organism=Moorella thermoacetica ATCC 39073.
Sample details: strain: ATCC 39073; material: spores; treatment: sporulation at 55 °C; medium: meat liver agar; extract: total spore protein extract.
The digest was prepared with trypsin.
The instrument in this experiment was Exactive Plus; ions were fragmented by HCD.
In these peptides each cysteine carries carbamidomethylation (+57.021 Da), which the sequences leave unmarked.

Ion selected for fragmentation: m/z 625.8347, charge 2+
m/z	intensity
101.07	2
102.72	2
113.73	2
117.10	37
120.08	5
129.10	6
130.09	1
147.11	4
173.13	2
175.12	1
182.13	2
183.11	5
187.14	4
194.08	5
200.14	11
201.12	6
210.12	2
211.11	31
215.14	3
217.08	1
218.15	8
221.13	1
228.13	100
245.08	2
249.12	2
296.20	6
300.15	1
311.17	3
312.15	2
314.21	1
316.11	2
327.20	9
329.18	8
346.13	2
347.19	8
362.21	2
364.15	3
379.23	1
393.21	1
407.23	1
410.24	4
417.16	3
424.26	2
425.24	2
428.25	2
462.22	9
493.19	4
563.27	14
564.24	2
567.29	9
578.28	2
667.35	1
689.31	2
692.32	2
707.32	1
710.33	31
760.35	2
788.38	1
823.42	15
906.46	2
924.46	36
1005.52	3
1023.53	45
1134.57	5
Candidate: VQVTIFTDEAK
How sure: very high, 99%
Error: -0.5 ppm
Explained intensity: 83%
Observed mass: 1249.655 Da
Ions assigned:
101.07	2	immonium Q
102.72	2	?
113.73	2	?
117.10	37	?
120.08	5	immonium F
129.10	6	y1-H2O
130.09	1	y1-NH3
147.11	4	y1
173.13	2	?
175.12	1	?
182.13	2	?
183.11	5	?
187.14	4	int TI-CO
194.08	5	?
200.14	11	a2
201.12	6	y2-NH3
210.12	2	b2-H2O
211.11	31	b2-NH3
215.14	3	int TI
217.08	1	int TD
218.15	8	y2
221.13	1	int FT-CO
228.13	100	b2
245.08	2	int DE
249.12	2	int FT
296.20	6	int VTI-H2O
300.15	1	?
311.17	3	?
312.15	2	?
314.21	1	int VTI
316.11	2	int DEA
327.20	9	b3
329.18	8	y3-H2O
346.13	2	?
347.19	8	y3
362.21	2	int TIF
364.15	3	int FTD
379.23	1	?
393.21	1	?
407.23	1	?
410.24	4	b4-H2O
417.16	3	int TDEA
424.26	2	?
425.24	2	?
428.25	2	b4
462.22	9	y4
493.19	4	int FTDE
563.27	14	y5
564.24	2	?
567.29	9	y10-H2O^2
578.28	2	?
667.35	1	?
689.31	2	?
692.32	2	y6-H2O
707.32	1	?
710.33	31	y6
760.35	2	?
788.38	1	?
823.42	15	y7
906.46	2	y8-H2O
924.46	36	y8
1005.52	3	y9-H2O
1023.53	45	y9
1134.57	5	y10-NH3